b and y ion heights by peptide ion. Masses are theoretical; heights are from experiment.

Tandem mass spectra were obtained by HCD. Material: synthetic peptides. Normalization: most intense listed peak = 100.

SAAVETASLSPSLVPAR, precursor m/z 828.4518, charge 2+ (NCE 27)
159.08 <6> b2
175.12 <4> y1
230.11 <38> b3
246.16 <1> y2
329.18 <18> b4
343.21 <71> y3
442.28 <14> y4
458.22 <10> b5
555.36 <2> y5
559.27 <8> b6
599.84 <1> y12^2
630.31 <8> b7
642.39 <2> y6
717.34 <6> b8
739.45 <73> y7
749.42 <1> y15^2
826.48 <100> y8
830.43 <3> b9
917.46 <8> b10
939.56 <31> y9
1014.51 <1> b11
1026.59 <66> y10
1097.63 <32> y11
1198.68 <39> y12
1214.63 <1> b13
1313.69 <3> b14
1327.72 <34> y13
1426.79 <3> y14
1497.83 <1> y15

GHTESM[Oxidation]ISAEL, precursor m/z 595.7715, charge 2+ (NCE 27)
132.10 <42> y1
195.09 <10> b2
261.14 <32> y2
296.14 <3> b3
330.13 <9> b6^2
332.18 <12> y3
386.67 <24> b7^2
419.21 <12> y4
425.18 <10> b4
430.18 <39> b8^2
465.70 <21> b9^2
512.21 <9> b5
530.22 <22> b10^2
532.30 <3> y5
659.25 <66> b6
772.33 <100> b7
859.36 <56> b8
930.40 <87> b9
996.46 <4> y9
1059.44 <73> b10

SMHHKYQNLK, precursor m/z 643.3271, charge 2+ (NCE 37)
147.11 <31> y1
260.20 <40> y2
356.14 <100> b3
465.76 <37> y7^2
493.20 <40> b4
534.29 <28> y8^2
621.29 <35> b5
665.36 <81> y5
793.46 <55> y6
930.52 <62> y7

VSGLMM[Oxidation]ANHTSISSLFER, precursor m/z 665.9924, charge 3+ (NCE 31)
175.12 <89> y1
187.11 <56> b2
226.12 <56> y3^2
244.13 <28> b3
451.23 <22> y3
573.26 <12> b11^2
651.35 <43> y5
681.34 <20> y12^2
738.38 <100> y6
754.86 <54> y13^2
820.37 <94> b8
820.38 <94> y14^2
851.46 <35> y7
876.92 <20> y15^2
905.43 <92> y16^2
938.49 <71> y8
948.95 <94> y17^2
1039.54 <60> y9
1176.60 <28> y10
1290.64 <18> y11

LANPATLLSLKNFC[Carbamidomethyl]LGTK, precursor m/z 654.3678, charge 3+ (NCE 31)
147.11 <4> y1
185.13 <46> b2
248.16 <4> y2
299.17 <19> b3
305.18 <13> y3
396.22 <1> b4
418.27 <7> y4
484.26 <3> y8^2
540.80 <2> y9^2
568.31 <2> b6
578.30 <6> y5
584.31 <9> y10^2
640.86 <17> y11^2
697.40 <11> y12^2
725.37 <7> y6
747.92 <19> y13^2
783.44 <19> y14^2
831.97 <100> y15^2
839.41 <22> y7
888.99 <35> y16^2
924.51 <20> y17^2
967.50 <14> y8
1080.59 <7> y9
1167.62 <20> y10
1280.70 <11> y11
1393.79 <3> y12
1494.83 <3> y13

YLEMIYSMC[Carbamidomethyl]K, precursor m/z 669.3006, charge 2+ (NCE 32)
147.11 <10> y1
277.15 <92> b2
307.14 <72> y2
406.20 <60> b3
438.18 <43> y3
525.22 <72> y4
537.24 <16> b4
650.32 <3> b5
688.28 <100> y5
801.36 <51> y6
900.42 <1> b7
932.40 <54> y7
1061.45 <100> y8
1174.53 <18> y9

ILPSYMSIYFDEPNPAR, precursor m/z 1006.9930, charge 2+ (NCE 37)
175.12 <29> y1
227.18 <14> b2
246.16 <5> y2
324.23 <5> b3
343.21 <27> y3
554.30 <97> y5
683.35 <100> y6
798.37 <19> y7
945.44 <35> y8
1108.51 <95> y9
1221.59 <26> y10
1308.62 <51> y11
1439.66 <27> y12
1602.73 <6> y13
1689.76 <7> y14
1786.81 <9> y15

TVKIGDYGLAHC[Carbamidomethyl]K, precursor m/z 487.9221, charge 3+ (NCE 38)
147.11 <50> y1
201.12 <100> b2
258.12 <11> y4^2
307.14 <74> y2
424.71 <12> y7^2
442.30 <7> b4
444.20 <56> y3
515.24 <67> y4
567.27 <11> y10^2
614.35 <18> b6
628.32 <15> y5
631.32 <16> y11^2
685.35 <49> y6
848.41 <18> y7
1020.46 <30> y9
1133.54 <13> y10